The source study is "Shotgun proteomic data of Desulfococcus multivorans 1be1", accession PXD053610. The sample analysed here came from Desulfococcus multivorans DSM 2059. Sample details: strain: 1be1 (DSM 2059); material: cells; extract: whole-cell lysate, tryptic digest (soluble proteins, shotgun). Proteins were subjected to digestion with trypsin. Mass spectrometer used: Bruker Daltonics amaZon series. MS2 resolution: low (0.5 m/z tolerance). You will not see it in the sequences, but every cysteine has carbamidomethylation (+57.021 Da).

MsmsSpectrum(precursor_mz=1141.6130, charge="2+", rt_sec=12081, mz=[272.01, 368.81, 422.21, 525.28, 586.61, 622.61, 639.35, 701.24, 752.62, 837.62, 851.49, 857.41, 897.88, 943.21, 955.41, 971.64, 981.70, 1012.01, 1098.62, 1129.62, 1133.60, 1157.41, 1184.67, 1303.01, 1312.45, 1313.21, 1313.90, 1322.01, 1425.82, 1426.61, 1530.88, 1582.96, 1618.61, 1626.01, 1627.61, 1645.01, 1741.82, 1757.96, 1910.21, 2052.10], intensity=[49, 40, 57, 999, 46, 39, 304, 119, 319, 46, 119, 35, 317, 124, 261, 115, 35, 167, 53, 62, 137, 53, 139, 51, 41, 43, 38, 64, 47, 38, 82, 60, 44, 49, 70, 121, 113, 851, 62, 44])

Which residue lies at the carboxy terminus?
R = arginine.

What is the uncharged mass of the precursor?
2281.211 Da, from (m/z − 1.00728) × 2.

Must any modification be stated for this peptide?
None to report.

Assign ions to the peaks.
525.28: y5, 639.35: y6 +N, 752.62: y7 +L, 851.49: y8 +V, 1184.67: y11 +GFE, 1425.82: y13 +IQ, 897.88: y17^2+, 955.41: y18^2+ +D, 1012.01: y19^2+ +I, 701.24: b6, 857.41: b8 +GV, 1098.62: b10 +IQ, 1530.88: b14, 1757.96: b16 +LN, 1626.01: b15-18

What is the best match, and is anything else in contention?
FIIDPDGVIQGFEVLNPPVGR 0.99

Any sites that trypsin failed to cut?
Zero.

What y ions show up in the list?
y5, y6, y7, y8, y11, y13, y17, y18 and y19.

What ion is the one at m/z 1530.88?
The signal at m/z 1530.88 is annotated b14: the first 14 residues (FIIDPDGVIQGFEV), charge 1+.

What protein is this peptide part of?
Alkyl hydroperoxide reductase C (dsmv_3169, S7TDC0), residues 56 to 76.